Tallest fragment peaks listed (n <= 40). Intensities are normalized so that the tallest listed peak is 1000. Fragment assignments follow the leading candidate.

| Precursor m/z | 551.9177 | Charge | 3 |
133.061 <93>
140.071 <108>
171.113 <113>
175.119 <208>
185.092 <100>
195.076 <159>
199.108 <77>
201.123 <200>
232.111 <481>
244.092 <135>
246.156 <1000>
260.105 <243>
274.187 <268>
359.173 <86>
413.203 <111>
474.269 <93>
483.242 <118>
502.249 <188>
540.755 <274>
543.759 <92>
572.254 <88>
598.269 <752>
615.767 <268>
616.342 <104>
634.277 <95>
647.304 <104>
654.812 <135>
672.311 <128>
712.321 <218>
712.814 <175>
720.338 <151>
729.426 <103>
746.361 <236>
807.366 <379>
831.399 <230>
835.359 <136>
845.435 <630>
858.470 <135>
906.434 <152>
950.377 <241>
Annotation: {"175.119": "y1 +R", "246.156": "y2 +A", "474.269": "y4 +LD", "483.242": "y8 2+", "540.755": "y9 2+ +D", "598.269": "y10 2+ +D", "654.812": "y11 2+ +I", "712.321": "y12 2+ +D"}
First choice: ETDIDDRYGDLDAR (prob. 0.99)
PTMs: none | Bonds covered: 8 of 13 | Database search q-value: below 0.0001 | From protein: Phosphatidate cytidylyltransferase 1 (Cds1, P98191) | Species: Mus musculus | Measured neutral mass: 1652.731 Da

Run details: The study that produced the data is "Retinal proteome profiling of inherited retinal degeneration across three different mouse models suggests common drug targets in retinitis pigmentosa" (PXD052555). The sample is from Mus musculus. Sample conditions: material: retina; genotype: wild type; health: healthy; time: postnatal day 38; setting: dark rearing to postnatal day 28, then cyclic light rearing for 9 days; sex: female. The proteins were cleaved with trypsin. Fragmentation by HCD; spectra measured on Q Exactive.